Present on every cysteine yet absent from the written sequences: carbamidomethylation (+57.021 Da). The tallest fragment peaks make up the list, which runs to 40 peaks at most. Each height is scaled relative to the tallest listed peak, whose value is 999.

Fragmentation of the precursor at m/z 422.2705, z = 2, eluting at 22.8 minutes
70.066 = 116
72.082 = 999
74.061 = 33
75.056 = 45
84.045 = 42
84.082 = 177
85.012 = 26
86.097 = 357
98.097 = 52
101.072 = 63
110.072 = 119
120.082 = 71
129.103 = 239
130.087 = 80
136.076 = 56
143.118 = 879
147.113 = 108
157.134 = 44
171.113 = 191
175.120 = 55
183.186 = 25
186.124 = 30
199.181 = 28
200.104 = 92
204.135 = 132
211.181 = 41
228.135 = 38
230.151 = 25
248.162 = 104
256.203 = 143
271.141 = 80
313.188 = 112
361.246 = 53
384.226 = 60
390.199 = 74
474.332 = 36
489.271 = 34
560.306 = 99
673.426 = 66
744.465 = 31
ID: VAAQLITK (0.99)
Modifications: none
Calculated monoisotopic mass: 842.5226 Da
Mass error: +4.6 ppm
Matched intensity: 76%
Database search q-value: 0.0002
Order taken from the database: A3-Q4
Peak identities: y1 147.113, y2 248.162, y3 361.246, y4 474.332, y6 673.426, y7 744.465, b2 171.113, y1-H2O 129.103, y1-NH3 130.087, y2-H2O 230.151, a2 143.118, int. AQ 200.104, int. AAQ 271.141, int. AQL 313.188, int. AAQL 384.226, immonium V 72.082, immonium T 74.061, immonium Q-NH3 84.045, immonium K-NH3 84.082, immonium L/I 86.097, immonium Q 101.072

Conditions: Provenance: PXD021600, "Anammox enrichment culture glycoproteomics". Organisms in this study: Candidatus Kuenenia stuttgartensis and Candidatus Brocadia sapporoensis. Conditions of this sample: material: enrichment culture biomass. Digestion: trypsin. Instrument: Q Exactive; fragmentation: HCD.